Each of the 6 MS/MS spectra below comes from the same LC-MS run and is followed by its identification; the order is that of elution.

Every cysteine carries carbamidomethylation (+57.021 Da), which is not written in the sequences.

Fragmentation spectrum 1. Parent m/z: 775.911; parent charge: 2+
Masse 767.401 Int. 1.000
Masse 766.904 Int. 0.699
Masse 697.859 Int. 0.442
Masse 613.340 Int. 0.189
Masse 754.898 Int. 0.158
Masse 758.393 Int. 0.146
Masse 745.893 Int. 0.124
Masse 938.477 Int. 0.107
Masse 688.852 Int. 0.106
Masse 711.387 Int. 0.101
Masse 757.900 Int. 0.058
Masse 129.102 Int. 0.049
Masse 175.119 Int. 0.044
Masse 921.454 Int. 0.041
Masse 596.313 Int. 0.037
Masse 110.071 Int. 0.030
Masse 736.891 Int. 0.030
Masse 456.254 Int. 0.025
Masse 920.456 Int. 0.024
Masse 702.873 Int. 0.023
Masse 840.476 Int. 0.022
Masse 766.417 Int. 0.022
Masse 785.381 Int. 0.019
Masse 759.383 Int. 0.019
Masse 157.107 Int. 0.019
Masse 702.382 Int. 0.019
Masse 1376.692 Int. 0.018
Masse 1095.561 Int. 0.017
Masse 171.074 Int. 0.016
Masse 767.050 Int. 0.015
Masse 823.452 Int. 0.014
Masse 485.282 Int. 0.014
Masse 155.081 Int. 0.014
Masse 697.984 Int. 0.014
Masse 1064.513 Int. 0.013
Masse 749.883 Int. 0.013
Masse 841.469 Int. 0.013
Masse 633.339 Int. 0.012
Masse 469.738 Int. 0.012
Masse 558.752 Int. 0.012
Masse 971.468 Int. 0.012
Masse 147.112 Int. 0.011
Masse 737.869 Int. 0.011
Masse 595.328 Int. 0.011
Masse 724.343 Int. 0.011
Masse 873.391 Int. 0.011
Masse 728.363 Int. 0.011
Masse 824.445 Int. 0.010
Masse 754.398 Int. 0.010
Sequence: EGLRGPRGDQGPVGR, confident
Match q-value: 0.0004 | Source protein: Collagen alpha-2(I) chain (COL1A2, P08123)
Interpreted peaks: parent-NH3^2 at 767.40, parent-H2O^2 at 766.90, y(6) at 613.34, b(9) at 938.48, b(14)^2 at 688.85, y(14)^2 at 711.39, y(1) at 175.12, b(9)-NH3 at 921.45, y(6)-NH3 at 596.31, b(4) at 456.25, b(9)-H2O at 920.46, y(14)-NH3^2 at 702.87, y(8) at 785.38, y(1)-H2O at 157.11, y(14)-H2O^2 at 702.38, b(14) at 1376.69, y(11) at 1095.56, b(8) at 823.45, y(5) at 485.28, internal-GP at 155.08, b(9)^2 at 469.74, y(7) at 728.36

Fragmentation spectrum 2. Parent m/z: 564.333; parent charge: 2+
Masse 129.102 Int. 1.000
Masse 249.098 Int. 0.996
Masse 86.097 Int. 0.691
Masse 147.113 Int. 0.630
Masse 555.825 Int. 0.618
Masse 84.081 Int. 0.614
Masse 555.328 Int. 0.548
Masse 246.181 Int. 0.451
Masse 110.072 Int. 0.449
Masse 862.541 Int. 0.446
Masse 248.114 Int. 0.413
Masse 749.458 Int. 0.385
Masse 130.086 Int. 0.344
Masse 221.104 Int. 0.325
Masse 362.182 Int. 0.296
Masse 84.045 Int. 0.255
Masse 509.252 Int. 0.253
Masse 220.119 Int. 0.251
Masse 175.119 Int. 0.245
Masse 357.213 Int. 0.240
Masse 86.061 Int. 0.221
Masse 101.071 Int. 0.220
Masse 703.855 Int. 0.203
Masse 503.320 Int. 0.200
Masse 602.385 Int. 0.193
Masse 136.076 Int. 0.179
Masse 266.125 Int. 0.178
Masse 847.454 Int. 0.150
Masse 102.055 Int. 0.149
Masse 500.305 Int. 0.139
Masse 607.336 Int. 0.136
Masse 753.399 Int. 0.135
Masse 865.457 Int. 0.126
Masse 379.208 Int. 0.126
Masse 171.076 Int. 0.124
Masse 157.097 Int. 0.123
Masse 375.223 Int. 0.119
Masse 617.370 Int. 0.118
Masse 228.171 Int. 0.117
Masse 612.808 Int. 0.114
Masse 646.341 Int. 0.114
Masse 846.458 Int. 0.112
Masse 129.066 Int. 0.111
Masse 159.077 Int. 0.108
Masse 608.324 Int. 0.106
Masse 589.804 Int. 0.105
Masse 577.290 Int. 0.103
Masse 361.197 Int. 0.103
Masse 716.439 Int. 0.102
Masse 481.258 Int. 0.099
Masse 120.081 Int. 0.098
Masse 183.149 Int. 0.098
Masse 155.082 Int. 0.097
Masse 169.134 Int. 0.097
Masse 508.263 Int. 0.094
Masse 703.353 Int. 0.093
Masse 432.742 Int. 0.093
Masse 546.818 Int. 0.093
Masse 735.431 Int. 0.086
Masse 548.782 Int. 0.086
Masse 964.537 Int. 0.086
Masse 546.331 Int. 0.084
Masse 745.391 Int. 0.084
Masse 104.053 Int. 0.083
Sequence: QHLFVKEVK, confident
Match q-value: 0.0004 | Source protein: Apolipoprotein B-100 (APOB, P04114)
Interpreted peaks: y(1)-H2O at 129.10, b(2)-NH3 at 249.10, L/I immonium at 86.10, y(1) at 147.11, parent-NH3^2 at 555.83, K-NH3 immonium at 84.08, parent-H2O^2 at 555.33, y(2) at 246.18, H immonium at 110.07, y(7) at 862.54, b(2)-H2O at 248.11, y(6) at 749.46, y(1)-NH3 at 130.09, b(3)-NH3 at 362.18, E-H2O immonium at 84.05, b(4)-NH3 at 509.25, y(3)-H2O at 357.21, a(1) at 101.07, y(4) at 503.32, y(5) at 602.39, b(2) at 266.13, E immonium at 102.06, y(8)^2 at 500.31, b(5)-H2O at 607.34, b(7)-NH3 at 865.46, b(3) at 379.21, y(3) at 375.22, y(2)-H2O at 228.17, b(5)-NH3 at 608.32, b(3)-H2O at 361.20, F immonium at 120.08, b(4)-H2O at 508.26, b(7)-H2O^2 at 432.74, b(6)-H2O at 735.43

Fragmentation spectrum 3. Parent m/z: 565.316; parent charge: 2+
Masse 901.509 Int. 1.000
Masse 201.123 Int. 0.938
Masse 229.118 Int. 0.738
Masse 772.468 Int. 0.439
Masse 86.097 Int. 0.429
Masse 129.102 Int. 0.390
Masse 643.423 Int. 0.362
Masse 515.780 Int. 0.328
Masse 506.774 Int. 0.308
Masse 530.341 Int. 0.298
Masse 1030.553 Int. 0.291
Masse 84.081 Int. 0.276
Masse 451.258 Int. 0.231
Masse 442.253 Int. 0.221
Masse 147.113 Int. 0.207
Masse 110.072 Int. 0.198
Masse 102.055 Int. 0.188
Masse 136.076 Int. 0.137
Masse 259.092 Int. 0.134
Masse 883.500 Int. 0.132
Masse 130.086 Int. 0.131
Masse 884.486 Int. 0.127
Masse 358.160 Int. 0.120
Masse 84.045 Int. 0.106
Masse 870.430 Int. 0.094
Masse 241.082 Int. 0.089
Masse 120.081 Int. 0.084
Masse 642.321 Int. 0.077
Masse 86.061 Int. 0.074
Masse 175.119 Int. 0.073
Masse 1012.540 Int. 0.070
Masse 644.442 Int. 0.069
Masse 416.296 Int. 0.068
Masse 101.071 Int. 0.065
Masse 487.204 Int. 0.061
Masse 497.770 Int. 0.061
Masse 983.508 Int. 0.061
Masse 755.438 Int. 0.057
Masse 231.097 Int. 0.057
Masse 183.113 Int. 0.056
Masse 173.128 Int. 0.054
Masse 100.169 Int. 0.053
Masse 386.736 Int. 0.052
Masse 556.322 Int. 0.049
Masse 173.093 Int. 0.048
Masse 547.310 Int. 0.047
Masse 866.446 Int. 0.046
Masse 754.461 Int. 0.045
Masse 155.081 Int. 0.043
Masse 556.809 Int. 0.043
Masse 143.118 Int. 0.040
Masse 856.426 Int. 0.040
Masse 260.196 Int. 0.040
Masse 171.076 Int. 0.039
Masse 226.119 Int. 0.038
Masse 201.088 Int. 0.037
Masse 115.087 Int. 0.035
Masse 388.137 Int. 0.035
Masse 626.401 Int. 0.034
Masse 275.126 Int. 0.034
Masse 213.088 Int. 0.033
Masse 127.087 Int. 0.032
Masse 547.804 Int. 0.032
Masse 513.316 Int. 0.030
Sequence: VEEELNRLK, confident
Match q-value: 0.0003 | Source protein: Desmoplakin (DSP, P15924)
Interpreted peaks: y(7) at 901.51, a(2) at 201.12, b(2) at 229.12, y(6) at 772.47, L/I immonium at 86.10, y(1)-H2O at 129.10, y(5) at 643.42, y(8)^2 at 515.78, y(8)-H2O^2 at 506.77, y(4) at 530.34, y(8) at 1030.55, K-NH3 immonium at 84.08, y(7)^2 at 451.26, y(7)-H2O^2 at 442.25, y(1) at 147.11, E immonium at 102.06, internal-EE at 259.09, y(7)-H2O at 883.50, y(1)-NH3 at 130.09, y(7)-NH3 at 884.49, b(3) at 358.16, E-H2O immonium at 84.05, b(7) at 870.43, internal-EE-H2O at 241.08, y(8)-H2O at 1012.54, y(3) at 416.30, b(4) at 487.20, b(8) at 983.51, y(6)-NH3 at 755.44, internal-EE-CO at 231.10, y(6)^2 at 386.74, y(6)-H2O at 754.46, y(2) at 260.20, internal-EEE at 388.14, y(5)-NH3 at 626.40, y(4)-NH3 at 513.32

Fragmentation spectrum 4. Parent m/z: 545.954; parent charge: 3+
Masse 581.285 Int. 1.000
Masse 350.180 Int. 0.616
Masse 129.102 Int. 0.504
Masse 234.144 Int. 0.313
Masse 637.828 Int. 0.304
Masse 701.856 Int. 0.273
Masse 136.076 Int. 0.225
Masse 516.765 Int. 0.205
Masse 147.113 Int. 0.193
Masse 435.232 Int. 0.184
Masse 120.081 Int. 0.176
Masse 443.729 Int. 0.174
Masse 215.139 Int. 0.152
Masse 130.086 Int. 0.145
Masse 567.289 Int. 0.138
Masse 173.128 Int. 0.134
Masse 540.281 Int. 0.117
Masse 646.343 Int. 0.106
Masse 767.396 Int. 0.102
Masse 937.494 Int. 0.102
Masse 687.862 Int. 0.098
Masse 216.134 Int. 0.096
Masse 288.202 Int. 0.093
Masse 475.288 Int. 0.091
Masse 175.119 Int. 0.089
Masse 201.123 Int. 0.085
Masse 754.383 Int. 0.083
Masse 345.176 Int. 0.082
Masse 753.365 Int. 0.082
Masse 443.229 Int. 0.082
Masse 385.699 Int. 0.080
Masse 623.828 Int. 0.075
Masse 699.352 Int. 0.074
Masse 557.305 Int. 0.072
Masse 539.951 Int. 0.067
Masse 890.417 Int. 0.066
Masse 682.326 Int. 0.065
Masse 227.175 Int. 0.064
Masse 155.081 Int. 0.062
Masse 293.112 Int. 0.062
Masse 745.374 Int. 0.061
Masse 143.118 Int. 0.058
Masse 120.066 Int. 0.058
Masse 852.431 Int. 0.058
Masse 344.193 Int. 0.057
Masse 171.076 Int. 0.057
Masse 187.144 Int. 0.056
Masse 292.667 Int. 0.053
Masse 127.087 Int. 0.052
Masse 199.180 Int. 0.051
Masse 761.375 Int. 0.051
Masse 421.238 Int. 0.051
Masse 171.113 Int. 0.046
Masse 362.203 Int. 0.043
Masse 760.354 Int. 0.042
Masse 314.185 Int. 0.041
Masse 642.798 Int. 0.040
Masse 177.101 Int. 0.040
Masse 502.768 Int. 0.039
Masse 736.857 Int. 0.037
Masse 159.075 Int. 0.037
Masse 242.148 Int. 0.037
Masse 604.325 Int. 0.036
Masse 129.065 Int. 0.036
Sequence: RRAAEDAVYELQSK, confident
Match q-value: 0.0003 | Source protein: Envoplakin (EVPL, Q92817)
Interpreted peaks: b(10)^2 at 581.29, b(6)^2 at 350.18, y(1)-H2O at 129.10, y(2) at 234.14, b(11)^2 at 637.83, b(12)^2 at 701.86, Y immonium at 136.08, b(9)^2 at 516.77, y(1) at 147.11, b(8)^2 at 435.23, y(1)-NH3 at 130.09, parent-NH3^3 at 540.28, y(6) at 767.40, y(8) at 937.49, y(2)-H2O at 216.13, y(4) at 475.29, y(3)-NH3 at 345.18, b(7)-NH3 at 753.37, b(7)^2 at 385.70, b(6) at 699.35, parent-H2O^3 at 539.95, b(6)-NH3 at 682.33, internal-YE at 293.11, b(13)^2 at 745.37, internal-AV-CO at 143.12, b(8)-NH3 at 852.43, y(3)-H2O at 344.19, b(5)^2 at 292.67, internal-AV at 171.11, y(3) at 362.20, b(13)-NH3^2 at 736.86, internal-LQ at 242.15, y(5) at 604.33

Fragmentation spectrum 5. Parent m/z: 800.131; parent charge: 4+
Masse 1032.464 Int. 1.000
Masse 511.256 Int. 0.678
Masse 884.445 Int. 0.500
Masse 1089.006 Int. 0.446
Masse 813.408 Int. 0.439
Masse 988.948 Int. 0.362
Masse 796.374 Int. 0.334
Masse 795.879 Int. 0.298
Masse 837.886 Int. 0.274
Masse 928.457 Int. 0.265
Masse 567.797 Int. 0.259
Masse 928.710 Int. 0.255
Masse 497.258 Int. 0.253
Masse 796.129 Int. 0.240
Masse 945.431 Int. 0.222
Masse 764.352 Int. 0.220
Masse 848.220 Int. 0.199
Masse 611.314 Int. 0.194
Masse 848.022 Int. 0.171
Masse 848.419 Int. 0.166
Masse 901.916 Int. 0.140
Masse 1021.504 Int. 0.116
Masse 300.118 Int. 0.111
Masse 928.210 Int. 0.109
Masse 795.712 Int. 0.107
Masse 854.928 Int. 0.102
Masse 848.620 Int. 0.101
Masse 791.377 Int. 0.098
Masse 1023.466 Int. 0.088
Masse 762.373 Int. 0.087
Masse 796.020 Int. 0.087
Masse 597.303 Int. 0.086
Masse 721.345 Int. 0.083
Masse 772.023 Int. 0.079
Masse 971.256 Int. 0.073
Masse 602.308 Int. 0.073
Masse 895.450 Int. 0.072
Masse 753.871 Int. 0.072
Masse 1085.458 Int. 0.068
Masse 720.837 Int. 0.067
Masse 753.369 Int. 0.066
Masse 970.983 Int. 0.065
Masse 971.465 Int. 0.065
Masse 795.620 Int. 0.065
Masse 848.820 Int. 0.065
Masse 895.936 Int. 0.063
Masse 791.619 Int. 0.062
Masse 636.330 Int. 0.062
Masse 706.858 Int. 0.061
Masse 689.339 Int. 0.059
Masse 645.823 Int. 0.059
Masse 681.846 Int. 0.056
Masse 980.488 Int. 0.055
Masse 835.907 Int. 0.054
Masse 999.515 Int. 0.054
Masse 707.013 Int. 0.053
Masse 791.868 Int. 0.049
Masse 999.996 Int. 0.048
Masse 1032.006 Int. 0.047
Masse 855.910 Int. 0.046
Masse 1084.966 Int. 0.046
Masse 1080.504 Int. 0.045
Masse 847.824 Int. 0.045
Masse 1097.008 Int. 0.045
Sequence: RLLEGEDAHLSSSQFSSGSQSSRDVTSSSR, probable
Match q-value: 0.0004 | Source protein: Keratin, type I cytoskeletal 14 (KRT14, P02533)
Interpreted peaks: y(20)^2 at 1032.46, b(9)^2 at 511.26, b(8) at 884.45, y(21)^2 at 1089.01, b(7) at 813.41, y(19)^2 at 988.95, parent-NH3^4 iso2 at 796.37, parent-NH3^4 at 795.88, y(16)^2 at 837.89, b(10)^2 at 567.80, parent-NH3^4 iso1 at 796.13, y(18)^2 at 945.43, y(15)^2 at 764.35, b(11)^2 at 611.31, y(17)^2 at 901.92, b(9) at 1021.50, y(20)-H2O^2 at 1023.47, b(14)^2 at 762.37, y(22)^3 at 772.02, b(11)-H2O^2 at 602.31, b(14)-H2O^2 iso1 at 753.87, y(14)^2 at 720.84, b(14)-H2O^2 at 753.37, parent-H2O^4 at 795.62, y(6) at 636.33, b(13)-H2O^2 at 689.34, b(12)-H2O^2 at 645.82, b(15)^2 at 835.91

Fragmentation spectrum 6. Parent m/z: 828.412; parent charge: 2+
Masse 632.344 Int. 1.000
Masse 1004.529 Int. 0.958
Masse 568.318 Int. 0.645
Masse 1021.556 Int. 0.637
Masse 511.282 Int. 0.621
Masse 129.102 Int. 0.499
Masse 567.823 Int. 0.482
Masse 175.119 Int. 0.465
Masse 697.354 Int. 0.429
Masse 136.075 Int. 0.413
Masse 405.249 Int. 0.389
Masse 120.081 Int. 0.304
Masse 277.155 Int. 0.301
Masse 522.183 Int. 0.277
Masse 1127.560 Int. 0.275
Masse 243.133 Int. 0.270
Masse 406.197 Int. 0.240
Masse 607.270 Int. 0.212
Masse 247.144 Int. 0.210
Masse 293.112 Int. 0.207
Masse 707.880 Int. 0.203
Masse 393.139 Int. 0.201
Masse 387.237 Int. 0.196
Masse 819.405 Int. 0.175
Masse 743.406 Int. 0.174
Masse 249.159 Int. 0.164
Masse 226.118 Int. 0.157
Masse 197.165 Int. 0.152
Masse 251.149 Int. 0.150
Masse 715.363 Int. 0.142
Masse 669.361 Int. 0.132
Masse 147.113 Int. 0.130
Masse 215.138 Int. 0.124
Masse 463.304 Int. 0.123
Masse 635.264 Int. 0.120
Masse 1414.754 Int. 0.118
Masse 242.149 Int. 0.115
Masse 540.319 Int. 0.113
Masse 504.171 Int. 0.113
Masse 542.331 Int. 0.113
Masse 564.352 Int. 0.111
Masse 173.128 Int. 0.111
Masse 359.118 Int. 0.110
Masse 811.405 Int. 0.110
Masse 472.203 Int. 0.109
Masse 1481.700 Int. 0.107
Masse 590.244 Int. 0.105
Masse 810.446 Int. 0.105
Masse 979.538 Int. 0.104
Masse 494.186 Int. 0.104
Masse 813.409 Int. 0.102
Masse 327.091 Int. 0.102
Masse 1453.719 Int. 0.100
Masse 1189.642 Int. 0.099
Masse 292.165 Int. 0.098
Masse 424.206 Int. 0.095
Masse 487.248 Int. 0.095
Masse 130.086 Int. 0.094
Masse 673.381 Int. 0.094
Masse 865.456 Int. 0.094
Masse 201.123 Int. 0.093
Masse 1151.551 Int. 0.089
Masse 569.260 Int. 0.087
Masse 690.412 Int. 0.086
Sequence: YGGDEIPFSPYRVR, probable
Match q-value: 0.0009 | Source protein: Filamin-A (FLNA, P21333)
Interpreted peaks: y(10)^2 at 632.34, y(8)-NH3 at 1004.53, y(8) at 1021.56, y(8)^2 at 511.28, y(9)^2 at 567.82, y(1) at 175.12, Y immonium at 136.08, F immonium at 120.08, b(5) at 522.18, internal-EI at 243.13, a(6) at 607.27, b(4) at 393.14, parent-H2O^2 at 819.41, internal-EI-CO at 215.14, b(6) at 635.26, b(5)-H2O at 504.17, internal-GGDE at 359.12, b(13) at 1481.70, a(5) at 494.19, y(5)-NH3 at 673.38

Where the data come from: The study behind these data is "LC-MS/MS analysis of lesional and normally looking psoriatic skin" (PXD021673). The analysed material came from Homo sapiens. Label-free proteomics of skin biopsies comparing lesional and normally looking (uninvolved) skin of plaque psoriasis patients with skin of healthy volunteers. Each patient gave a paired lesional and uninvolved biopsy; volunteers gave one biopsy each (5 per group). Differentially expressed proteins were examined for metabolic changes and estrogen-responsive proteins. Sample conditions: material: healthy skin; clinical group: healthy volunteer. The proteins were cleaved with trypsin. The instrument in this experiment was Q Exactive; ions were fragmented by HCD.